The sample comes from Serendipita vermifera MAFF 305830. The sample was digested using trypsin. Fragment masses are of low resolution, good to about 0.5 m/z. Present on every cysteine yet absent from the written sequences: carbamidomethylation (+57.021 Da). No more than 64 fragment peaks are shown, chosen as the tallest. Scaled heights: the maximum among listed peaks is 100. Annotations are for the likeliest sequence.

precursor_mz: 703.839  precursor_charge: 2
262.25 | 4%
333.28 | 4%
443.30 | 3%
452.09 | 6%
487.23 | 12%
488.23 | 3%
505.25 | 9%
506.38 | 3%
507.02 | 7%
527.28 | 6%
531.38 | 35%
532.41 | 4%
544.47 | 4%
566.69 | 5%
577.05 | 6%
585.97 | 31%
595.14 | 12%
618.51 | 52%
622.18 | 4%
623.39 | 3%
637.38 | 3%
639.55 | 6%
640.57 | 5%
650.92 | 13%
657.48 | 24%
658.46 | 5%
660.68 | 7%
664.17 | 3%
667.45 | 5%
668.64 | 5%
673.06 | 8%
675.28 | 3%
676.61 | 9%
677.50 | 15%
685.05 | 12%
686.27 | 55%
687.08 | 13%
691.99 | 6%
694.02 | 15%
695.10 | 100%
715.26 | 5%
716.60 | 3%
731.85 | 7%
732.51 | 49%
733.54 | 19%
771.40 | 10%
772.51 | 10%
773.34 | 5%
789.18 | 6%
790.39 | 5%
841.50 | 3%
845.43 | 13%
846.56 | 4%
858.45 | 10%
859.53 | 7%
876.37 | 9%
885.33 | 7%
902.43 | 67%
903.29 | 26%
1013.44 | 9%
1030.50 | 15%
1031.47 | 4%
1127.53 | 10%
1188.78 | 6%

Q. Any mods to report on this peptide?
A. No, none.

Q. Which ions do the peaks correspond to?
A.
262.25 → y2
333.28 → y3
487.23 → b5-H2O
505.25 → b5
506.38 → b5 M+1
531.38 → y5
532.41 → y5 M+1
585.97 → y12-H2O(2+)
595.14 → y12(2+)
618.51 → y6
657.48 → b7-H2O
675.28 → b7
695.10 → precursor-H2O(2+)
732.51 → y7
733.54 → y7 M+1
771.40 → b8-H2O
845.43 → y8
846.56 → y8 M+1
858.45 → b9-H2O
876.37 → b9
902.43 → y9
903.29 → y9 M+1
1013.44 → y10-NH3
1030.50 → y10
1031.47 → y10 M+1
1127.53 → b12-H2O
1188.78 → y12

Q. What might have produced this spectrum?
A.
- SMGTQGLNSPTASR - 0.99

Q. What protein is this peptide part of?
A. Uncharacterized protein (M408DRAFT_192935, A0A0C2WJ78), residues 179 to 192; number of other genes with the same peptide: 1.

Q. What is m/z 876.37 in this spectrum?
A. The identity of the m/z 876.37 peak is b9: the first 9 residues (SMGTQGLNS), charge 1+.

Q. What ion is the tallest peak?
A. mz=695.10; ion=precursor-H2O(2+); description=the whole peptide after loss of water